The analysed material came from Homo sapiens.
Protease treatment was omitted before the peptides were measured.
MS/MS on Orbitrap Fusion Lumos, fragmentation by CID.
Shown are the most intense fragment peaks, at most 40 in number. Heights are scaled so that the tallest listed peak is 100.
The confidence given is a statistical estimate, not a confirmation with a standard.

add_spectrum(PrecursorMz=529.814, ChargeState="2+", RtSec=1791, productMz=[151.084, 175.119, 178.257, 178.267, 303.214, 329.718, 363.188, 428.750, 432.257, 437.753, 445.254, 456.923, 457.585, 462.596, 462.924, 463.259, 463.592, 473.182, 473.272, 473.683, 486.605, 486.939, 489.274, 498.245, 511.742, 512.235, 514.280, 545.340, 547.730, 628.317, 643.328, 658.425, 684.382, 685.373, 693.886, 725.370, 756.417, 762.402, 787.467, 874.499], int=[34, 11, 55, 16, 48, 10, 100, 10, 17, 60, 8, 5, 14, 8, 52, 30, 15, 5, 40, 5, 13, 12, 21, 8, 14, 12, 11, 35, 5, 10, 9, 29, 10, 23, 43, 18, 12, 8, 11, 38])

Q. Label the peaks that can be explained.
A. y1 at 175.119; y2 at 303.214; y3 at 432.257; y4 at 545.340; y5 at 658.425; y5^2 at 329.718; y6 at 787.467; y7 at 874.499; y7^2 at 437.753; y8^2 at 473.272; b7 at 756.417; y7-18^2 at 428.750

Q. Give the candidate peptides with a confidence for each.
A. IASELIEKR
Certainty: almost certain
Close rivals: nothing close

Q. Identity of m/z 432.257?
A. The signal at m/z 432.257 corresponds to y3, namely the last 3 residues (EKR), charge 1+.

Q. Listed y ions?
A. y1, y2, y3, y4, y5, y6, y7 and y8.

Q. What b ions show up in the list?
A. b7.